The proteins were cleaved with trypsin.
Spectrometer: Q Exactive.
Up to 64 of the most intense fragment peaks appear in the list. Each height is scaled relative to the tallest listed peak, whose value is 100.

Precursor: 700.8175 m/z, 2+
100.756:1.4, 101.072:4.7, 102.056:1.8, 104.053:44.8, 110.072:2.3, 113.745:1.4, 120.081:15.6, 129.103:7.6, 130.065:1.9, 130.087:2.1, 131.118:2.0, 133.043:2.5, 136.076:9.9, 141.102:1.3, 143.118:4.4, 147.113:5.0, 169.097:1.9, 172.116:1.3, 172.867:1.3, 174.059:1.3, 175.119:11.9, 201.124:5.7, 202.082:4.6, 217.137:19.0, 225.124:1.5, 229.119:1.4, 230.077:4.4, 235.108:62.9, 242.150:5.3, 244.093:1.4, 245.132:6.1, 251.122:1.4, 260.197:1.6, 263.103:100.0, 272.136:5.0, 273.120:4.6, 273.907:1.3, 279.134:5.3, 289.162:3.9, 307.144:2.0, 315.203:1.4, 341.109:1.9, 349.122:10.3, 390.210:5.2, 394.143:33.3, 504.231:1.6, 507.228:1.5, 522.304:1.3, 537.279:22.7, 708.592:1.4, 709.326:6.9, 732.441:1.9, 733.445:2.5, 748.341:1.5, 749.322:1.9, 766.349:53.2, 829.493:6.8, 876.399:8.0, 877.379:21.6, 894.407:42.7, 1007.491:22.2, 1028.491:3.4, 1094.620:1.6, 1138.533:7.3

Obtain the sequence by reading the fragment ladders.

The precursor ion at m/z 700.8175 carries charge 2+, so its neutral mass is 1399.620 Da.

The y series is read from the C-terminus and starts from water plus a proton (19.018):
y1 175.119: +156.101 = R
y2 289.162: +114.043 = N
y3 390.210: +101.048 = T
y4 537.279: +147.069 = F
y6 709.326: +172.047 = a gap that fits D + G (order open)
y7 766.349: +57.023 = G
y8 894.407: +128.058 = Q
y9 1007.491: +113.084 = L/I
y10 1138.533: +131.042 = M
Beyond the last y ion, up to the whole peptide (MH+): 262.09 = a gap that fits D + F, or M + M (order open)

b fragments, read from the N-terminus, starting with one proton (1.007):
b2 263.103: +262.096 = a gap that fits D + F, or M + M (order open)
b3 394.143: +131.040 = M
b4 507.228: +113.085 = L/I

That gives [gap 262.096]MLQG[gap 172.047]FTNR; these steps do not settle the rest. L stands for leucine or isoleucine, which have the same mass.

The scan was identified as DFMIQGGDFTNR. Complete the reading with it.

262.096 Da is DF, whose residues add up to 262.095.
172.047 Da is GD, whose residues add up to 172.048.
Calculated mass 1399.619 Da; observed 1399.620 Da.

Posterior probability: 99%
Fragment ions: 101.072: Imm-Q; 104.053: Imm-M; 120.081: Imm-F; 175.119: y1+; 217.137: internal-MI-CO; 230.077: internal-GGD; 235.108: a2+; 242.150: internal-IQ; 245.132: internal-MI; 263.103: b2+; 272.136: y2-NH3+; 289.162: y2+; 390.210: y3+; 394.143: b3+; 507.228: b4+; 537.279: y4+; 709.326: y6+; 748.341: y7-H2O+; 766.349: y7+; 876.399: y8-H2O+; 877.379: y8-NH3+; 894.407: y8+; 1007.491: y9+; 1138.533: y10+